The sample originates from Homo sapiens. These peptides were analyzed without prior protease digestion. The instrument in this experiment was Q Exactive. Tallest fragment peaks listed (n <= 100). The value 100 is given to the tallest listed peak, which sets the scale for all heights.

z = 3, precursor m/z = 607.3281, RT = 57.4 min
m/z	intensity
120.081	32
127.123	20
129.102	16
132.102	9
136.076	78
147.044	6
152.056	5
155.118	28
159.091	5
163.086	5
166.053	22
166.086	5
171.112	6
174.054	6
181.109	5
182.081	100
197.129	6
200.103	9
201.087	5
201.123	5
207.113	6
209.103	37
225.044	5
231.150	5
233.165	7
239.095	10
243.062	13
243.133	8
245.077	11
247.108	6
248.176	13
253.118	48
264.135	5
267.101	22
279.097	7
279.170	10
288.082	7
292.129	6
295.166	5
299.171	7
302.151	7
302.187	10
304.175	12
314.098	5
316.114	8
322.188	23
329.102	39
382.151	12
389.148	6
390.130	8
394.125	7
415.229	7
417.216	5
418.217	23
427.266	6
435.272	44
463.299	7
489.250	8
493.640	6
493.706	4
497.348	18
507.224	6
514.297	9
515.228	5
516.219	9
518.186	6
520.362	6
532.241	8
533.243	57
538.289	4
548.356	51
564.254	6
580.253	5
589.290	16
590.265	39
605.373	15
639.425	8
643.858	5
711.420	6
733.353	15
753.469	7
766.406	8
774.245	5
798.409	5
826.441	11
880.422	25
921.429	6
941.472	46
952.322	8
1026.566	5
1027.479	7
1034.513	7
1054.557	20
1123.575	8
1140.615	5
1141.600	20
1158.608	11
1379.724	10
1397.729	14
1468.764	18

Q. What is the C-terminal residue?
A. That is tyrosine (Y).

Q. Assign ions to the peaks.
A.
Y immonium: 136.076
int. AV: 171.112
a2+: 181.109
y1+: 182.081
int. QA: 200.103
int. LS: 201.123
b2+: 209.103
y2+: 253.118
int. YD: 279.097
int. QAV: 299.171
b3-H2O+: 304.175
b3+: 322.188
int. YDD: 394.125
int. SKQA: 415.229
int. KQAV: 427.266
b4+: 435.272
y9-NH3++: 489.250
a5+: 520.362
b5+: 548.356
b6+: 711.420
y7+: 766.406
b7+: 826.441
b8+: 941.472
a9+: 1026.566
b9+: 1054.557
b10-H2O+: 1123.575
b10+: 1141.600
b12-H2O+: 1379.724
b12+: 1397.729
b13+: 1468.764

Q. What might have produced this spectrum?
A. HALIIYDDLSKQAVAY
P(correct): 0.99

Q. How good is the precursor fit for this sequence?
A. Error +6.0 ppm vs. calculated m/z 607.3245.

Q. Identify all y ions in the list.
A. y1, y2 and y7.